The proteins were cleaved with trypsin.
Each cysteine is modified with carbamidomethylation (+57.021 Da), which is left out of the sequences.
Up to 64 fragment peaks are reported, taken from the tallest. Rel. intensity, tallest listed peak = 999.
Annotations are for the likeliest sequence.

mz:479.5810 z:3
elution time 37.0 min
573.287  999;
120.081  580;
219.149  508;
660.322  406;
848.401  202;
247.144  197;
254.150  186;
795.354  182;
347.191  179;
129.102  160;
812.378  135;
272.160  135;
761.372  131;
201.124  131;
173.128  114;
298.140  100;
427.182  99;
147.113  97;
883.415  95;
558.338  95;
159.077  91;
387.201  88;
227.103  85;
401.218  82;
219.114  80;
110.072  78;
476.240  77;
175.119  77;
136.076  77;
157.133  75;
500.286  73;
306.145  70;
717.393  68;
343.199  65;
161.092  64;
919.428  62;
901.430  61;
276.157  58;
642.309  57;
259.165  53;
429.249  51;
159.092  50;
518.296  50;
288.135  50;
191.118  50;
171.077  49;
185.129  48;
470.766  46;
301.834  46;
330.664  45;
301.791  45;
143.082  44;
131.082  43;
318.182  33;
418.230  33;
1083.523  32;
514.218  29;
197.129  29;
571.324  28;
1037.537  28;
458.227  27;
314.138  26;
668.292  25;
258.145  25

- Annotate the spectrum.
    147.113 y(1)
  276.157 y(2)
  347.191 y(3)
  476.240 y(4)
  573.287 y(5)
  660.322 y(6)
  330.664 y(6)++
  761.372 y(7)
  848.401 y(8)
  919.428 y(9)
  247.144 b(2)
  318.182 b(3)
  518.296 b(5)
  129.102 y(1)-H2O
  258.145 y(2)-H2O
  458.227 y(4)-H2O
  642.309 y(6)-H2O
  901.430 y(9)-H2O
  387.201 b(4)-H2O
  500.286 b(5)-H2O
  571.324 b(6)-H2O
  219.149 a(2)
  131.082 int(AS-CO)
  157.133 int(LA-CO)
  159.077 int(AS)
  173.128 int(SL-CO)
  185.129 int(LA)
  191.118 int(FA-CO)
  201.124 int(SL)
  219.114 int(FA)
  227.103 int(PE)
  254.150 int(ASL-H2O)
  272.160 int(ASL)
  288.135 int(FAS-H2O)
  298.140 int(PEA)
  306.145 int(FAS)
  314.138 int(SPE)
  343.199 int(ASLA)
  427.182 int(PEAE)
  120.081 Imm-F

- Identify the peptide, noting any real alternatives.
  VFASLASTSPEAEK (confidence 0.99)

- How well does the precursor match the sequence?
  Against the calculated m/z of 479.5804, the error is +1.2 ppm.

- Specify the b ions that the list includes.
  b2, b3 and b5.

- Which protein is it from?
  Dipeptidyl peptidase 3 (SMACR_04358, A0A8S9A2N1), residues 188 to 201.

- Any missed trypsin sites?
  It has none.